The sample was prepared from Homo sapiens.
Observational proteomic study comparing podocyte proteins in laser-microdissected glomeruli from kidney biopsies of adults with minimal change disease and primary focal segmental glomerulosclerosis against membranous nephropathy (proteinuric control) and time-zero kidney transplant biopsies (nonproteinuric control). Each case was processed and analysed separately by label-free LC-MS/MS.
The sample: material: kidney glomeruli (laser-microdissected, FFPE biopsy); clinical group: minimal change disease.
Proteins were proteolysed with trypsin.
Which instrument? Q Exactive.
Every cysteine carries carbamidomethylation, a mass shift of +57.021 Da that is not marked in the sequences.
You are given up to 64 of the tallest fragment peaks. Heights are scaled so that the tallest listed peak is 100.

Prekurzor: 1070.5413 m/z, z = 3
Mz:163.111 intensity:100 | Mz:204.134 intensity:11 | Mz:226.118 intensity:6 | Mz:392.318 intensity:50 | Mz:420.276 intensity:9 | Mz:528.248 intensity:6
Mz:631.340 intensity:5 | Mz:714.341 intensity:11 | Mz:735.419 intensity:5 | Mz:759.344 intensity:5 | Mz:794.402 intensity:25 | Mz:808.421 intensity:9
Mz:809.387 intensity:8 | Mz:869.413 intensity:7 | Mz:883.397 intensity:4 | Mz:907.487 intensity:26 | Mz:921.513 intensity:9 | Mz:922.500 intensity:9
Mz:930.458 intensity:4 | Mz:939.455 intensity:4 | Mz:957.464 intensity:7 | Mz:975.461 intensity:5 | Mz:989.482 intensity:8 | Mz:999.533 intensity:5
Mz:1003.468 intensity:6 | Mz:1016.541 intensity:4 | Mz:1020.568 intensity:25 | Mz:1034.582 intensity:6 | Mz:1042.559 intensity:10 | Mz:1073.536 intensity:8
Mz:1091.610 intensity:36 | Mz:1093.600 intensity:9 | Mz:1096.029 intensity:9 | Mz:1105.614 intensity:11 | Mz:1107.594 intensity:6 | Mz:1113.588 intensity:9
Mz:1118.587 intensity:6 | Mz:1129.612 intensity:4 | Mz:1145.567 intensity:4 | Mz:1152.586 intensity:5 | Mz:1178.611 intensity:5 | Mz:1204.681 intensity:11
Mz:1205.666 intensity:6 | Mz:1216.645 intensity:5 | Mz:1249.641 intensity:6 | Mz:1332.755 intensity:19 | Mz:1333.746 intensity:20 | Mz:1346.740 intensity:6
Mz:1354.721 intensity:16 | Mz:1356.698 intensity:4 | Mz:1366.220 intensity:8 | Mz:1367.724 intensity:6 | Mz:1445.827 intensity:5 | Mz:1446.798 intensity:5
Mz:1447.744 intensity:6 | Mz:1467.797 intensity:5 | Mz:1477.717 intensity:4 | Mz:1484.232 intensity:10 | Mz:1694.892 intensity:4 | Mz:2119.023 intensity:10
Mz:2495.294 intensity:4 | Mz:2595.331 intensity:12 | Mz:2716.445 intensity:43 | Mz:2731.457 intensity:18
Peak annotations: {"y10": 1091.610, "y8": 907.487, "y7": 794.402, "y9": 1020.568, "y13": 1332.755, "y23": 2595.331, "y11": 1204.681, "b6": 714.341, "y2": 204.134, "y26²⁺": 1484.232, "b18": 2119.023, "b17²⁺": 1003.468, "b2-NH3": 226.118, "b8": 975.461, "y6": 631.340, "y14": 1445.827, "b15²⁺": 939.455}
ID: NKDQEVNFQEYVTFLGALALIYNEALKG and a sodium ion in place of a proton (+21.982 Da), position not fixed by the fragments
Confidence: possible
Competing matches: none
Measured neutral mass: 3208.602 Da